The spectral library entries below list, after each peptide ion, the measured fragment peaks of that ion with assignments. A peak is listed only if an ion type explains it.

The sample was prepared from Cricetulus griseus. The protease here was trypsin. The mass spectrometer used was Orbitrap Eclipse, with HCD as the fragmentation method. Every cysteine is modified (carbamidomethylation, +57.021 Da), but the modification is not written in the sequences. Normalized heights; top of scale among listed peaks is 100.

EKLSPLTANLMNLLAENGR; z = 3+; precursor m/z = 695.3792
175.119 : 7.5 y1
183.149 : 4.1 internal PL-CO
186.087 : 3.8 internal AN
199.181 : 3.7 internal LL-CO
200.139 : 7.8 internal NL-CO
201.123 : 3.0 internal LS
211.144 : 3.2 internal PL
227.175 : 4.8 internal LL
228.134 : 6.6 internal NL
232.140 : 3.0 y2
240.134 : 9.4 b2-H2O
246.091 : 5.4 internal MN
258.145 : 3.2 b2
287.135 : 3.6 internal TAN
299.172 : 3.9 internal ANL
346.183 : 12.5 y3
359.175 : 4.7 internal NLM
371.229 : 4.5 b3
440.251 : 7.7 b4-H2O
458.261 : 8.6 b4
475.226 : 28.1 y4
477.767 : 5.8 b9^2
497.273 : 4.5 internal PLTAN
525.303 : 5.2 b10-H2O^2
534.309 : 7.7 b10^2
546.264 : 100.0 y5
610.356 : 4.1 internal PLTANL
648.339 : 4.1 b12-NH3^2
650.388 : 4.6 b6-H2O
656.851 : 9.3 b12^2
659.348 : 89.4 y6
668.399 : 4.2 b6
704.387 : 4.9 b13-H2O^2
713.394 : 7.6 b13^2
751.435 : 5.1 b7-H2O
769.443 : 4.6 b7
772.432 : 24.8 y7
822.473 : 4.3 b8-H2O
840.481 : 5.4 b8
869.449 : 7.2 y8-NH3
886.475 : 57.8 y8
936.514 : 5.4 b9-H2O
954.525 : 20.8 b9
1000.490 : 5.7 y9-NH3
1017.516 : 25.1 y9
1049.600 : 5.3 b10-H2O
1067.610 : 15.9 b10
1130.599 : 4.1 y10
1198.652 : 7.5 b11
1227.611 : 4.7 y11-NH3
1244.642 : 3.2 y11
1295.677 : 2.9 b12-NH3
1312.694 : 7.8 b12
1425.779 : 2.9 b13
Reliability: very high

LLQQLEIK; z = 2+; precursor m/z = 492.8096
101.071 : 5.1 imm. Q
102.055 : 5.7 imm. E
129.102 : 9.1 y1-H2O
130.086 : 3.7 y1-NH3
147.113 : 8.8 y1
199.181 : 82.4 a2
227.176 : 38.9 b2
242.150 : 5.3 internal LQ
243.134 : 2.8 internal LE
257.125 : 2.5 internal QQ
260.197 : 9.7 y2
353.183 : 4.3 internal QLE-H2O
355.235 : 2.7 b3
370.210 : 1.9 internal LQQ
370.721 : 11.8 y6-H2O^2
371.196 : 2.8 internal QLE
379.727 : 3.4 y6^2
389.240 : 4.0 y3
436.268 : 3.3 y7^2
499.252 : 3.2 internal QQLE
502.324 : 7.2 y4
612.376 : 1.4 y5-H2O
613.357 : 3.0 y5-NH3
630.383 : 11.5 y5
740.433 : 9.5 y6-H2O
741.417 : 18.6 y6-NH3
758.448 : 100.0 y6
871.530 : 22.2 y7
Reliability: very high

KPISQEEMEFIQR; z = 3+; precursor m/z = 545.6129
173.129 : 2.5 internal IS-CO
175.119 : 20.3 y1
201.124 : 4.2 internal IS
208.635 : 2.9 y3^2
216.098 : 6.5 internal SQ
226.155 : 6.7 b2
233.096 : 5.7 internal EM-CO
241.082 : 6.5 internal EE-H2O
242.150 : 6.9 internal IQ
259.093 : 4.9 internal EE
261.091 : 9.8 internal EM
282.169 : 6.4 y4^2
286.152 : 10.2 y2-NH3
303.178 : 35.1 y2
321.229 : 8.5 b3-H2O
339.240 : 21.8 b3
342.190 : 3.5 b6^2
345.141 : 3.5 internal SQE
399.235 : 2.9 y3-NH3
406.712 : 6.3 b7^2
408.160 : 2.3 internal MEF
412.212 : 2.2 y6^2
416.262 : 44.9 y3
426.235 : 4.1 internal PISQ
426.272 : 6.4 b4
474.185 : 3.4 internal SQEE
536.321 : 2.7 b5-H2O
554.331 : 20.8 b5
555.278 : 3.8 internal PISQE
563.331 : 100.0 y4
665.363 : 3.7 b6-H2O
666.349 : 3.8 b6-NH3
674.363 : 14.4 y5-H2O
683.373 : 35.4 b6
684.320 : 4.5 internal PISQEE
692.373 : 82.6 y5
784.420 : 2.5 a7
794.406 : 7.6 b7-H2O
795.394 : 5.9 b7-NH3
805.403 : 4.3 y6-H2O
812.416 : 68.3 b7
823.414 : 56.9 y6
925.447 : 4.1 b8-H2O
926.434 : 2.7 b8-NH3
934.445 : 4.4 y7-H2O
943.457 : 23.5 b8
952.457 : 11.5 y7
1054.488 : 3.4 b9-H2O
1072.499 : 18.5 b9
1081.500 : 3.5 y8
1219.567 : 5.7 b10
Reliability: very high

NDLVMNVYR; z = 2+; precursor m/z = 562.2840
136.076 : 6.3 imm. Y
158.093 : 1.6 y1-NH3
175.119 : 9.6 y1
185.165 : 4.5 internal LV-CO
201.124 : 8.2 internal DL-CO
202.083 : 13.3 a2
212.067 : 3.0 b2-H2O
213.051 : 3.1 b2-NH3
213.160 : 2.3 internal LV
229.119 : 3.2 internal DL
230.078 : 46.9 b2
246.091 : 1.8 internal MN
315.167 : 6.8 a3
321.157 : 2.8 y2-NH3
325.152 : 4.6 b3-H2O
326.135 : 6.2 b3-NH3
338.183 : 6.5 y2
343.162 : 56.4 b3
345.160 : 2.9 internal VMN
414.235 : 1.3 a4
425.204 : 1.5 b4-NH3
437.252 : 4.6 y3
442.231 : 6.1 b4
534.269 : 1.8 y4-NH3
551.295 : 22.3 y4
665.309 : 2.8 y5-NH3
682.336 : 100.0 y5
764.381 : 1.7 y6-NH3
781.404 : 81.1 y6
894.488 : 35.9 y7
1009.512 : 4.6 y8
Reliability: very high